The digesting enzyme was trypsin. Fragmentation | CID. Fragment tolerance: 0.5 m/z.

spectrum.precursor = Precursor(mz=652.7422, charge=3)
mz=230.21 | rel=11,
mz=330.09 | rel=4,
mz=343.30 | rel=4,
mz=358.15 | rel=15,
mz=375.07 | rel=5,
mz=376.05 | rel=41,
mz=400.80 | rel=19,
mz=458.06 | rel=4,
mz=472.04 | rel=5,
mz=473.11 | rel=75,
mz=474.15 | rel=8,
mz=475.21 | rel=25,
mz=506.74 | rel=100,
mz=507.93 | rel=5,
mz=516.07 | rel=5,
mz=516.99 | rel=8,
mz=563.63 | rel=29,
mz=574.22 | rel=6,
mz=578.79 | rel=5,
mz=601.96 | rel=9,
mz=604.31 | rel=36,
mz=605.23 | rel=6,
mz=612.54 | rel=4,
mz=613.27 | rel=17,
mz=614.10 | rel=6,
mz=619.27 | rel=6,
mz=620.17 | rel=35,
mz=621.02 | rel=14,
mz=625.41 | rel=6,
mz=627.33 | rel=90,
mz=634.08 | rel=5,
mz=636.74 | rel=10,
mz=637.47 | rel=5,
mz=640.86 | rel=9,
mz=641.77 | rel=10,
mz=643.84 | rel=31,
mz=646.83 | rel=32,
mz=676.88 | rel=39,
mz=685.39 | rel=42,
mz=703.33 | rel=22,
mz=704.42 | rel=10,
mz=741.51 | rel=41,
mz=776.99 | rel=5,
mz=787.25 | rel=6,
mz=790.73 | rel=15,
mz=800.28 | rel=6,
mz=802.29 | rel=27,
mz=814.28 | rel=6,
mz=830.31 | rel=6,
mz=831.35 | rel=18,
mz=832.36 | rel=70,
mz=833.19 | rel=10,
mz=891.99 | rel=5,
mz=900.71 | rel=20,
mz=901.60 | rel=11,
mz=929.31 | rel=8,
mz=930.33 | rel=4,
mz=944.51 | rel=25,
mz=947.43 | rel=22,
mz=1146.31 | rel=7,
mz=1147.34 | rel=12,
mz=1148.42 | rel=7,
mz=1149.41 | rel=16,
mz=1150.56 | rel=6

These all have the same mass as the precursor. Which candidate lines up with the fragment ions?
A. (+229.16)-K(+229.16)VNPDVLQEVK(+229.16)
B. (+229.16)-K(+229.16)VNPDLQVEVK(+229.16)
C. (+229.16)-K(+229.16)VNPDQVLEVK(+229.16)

B, i.e. (+229.16)-K(+229.16)VNPDLQVEVK(+229.16).

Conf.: 99%
Identified fragments:
* 376.05 = y1
* 475.21 = y2
* 604.31 = y3
* 703.33 = y4
* 831.35 = y5
* 944.51 = y6
* 473.11 = y6 2+
* 578.79 = y8 2+
* 685.39 = y10 2+
* 800.28 = b3
* 400.80 = b3 2+
* 506.74 = b5 2+
* 563.63 = b6 2+
* 627.33 = b7 2+
* 676.88 = b8 2+
* 741.51 = b9 2+
* 790.73 = b10 2+
* 358.15 = y1-H2O
* 646.83 = precursor-H2O 3+
* 605.23 = y3 isotope
* 704.42 = y4 isotope